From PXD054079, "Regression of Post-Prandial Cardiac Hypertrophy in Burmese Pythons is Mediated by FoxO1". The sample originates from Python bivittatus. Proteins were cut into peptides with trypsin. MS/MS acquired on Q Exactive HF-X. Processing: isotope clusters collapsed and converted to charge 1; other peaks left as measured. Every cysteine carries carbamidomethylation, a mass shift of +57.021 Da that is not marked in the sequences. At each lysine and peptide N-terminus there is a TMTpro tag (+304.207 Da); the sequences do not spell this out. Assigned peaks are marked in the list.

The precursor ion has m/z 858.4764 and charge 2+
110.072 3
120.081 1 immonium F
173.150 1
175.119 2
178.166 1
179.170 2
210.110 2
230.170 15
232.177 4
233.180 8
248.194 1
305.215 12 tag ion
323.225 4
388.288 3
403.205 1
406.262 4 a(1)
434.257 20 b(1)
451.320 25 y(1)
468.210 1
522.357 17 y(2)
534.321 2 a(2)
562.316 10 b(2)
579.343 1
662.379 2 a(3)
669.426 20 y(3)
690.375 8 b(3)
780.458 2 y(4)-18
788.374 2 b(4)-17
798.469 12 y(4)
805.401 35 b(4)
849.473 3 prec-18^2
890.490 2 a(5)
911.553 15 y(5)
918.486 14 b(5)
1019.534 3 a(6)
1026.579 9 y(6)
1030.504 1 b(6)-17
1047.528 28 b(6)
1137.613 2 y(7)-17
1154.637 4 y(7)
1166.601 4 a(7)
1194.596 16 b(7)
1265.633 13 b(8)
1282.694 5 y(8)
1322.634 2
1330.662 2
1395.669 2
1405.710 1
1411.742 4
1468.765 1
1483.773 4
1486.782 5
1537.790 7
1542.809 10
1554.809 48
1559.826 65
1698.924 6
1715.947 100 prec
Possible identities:
#1 EQQDLEFAK | firm, 99%
Elemental formula: C64[13C]14H124N14[15N]4O24
Theoretical neutral mass: 1714.9387 Da
Error: -0.3 ppm
Intensity explained: 66%
Protein: 26S proteasome non-ATPase regulatory subunit 3 (PSMD3, A0A9F5MX80)
Species: Python bivittatus
Stretches of unproven order: none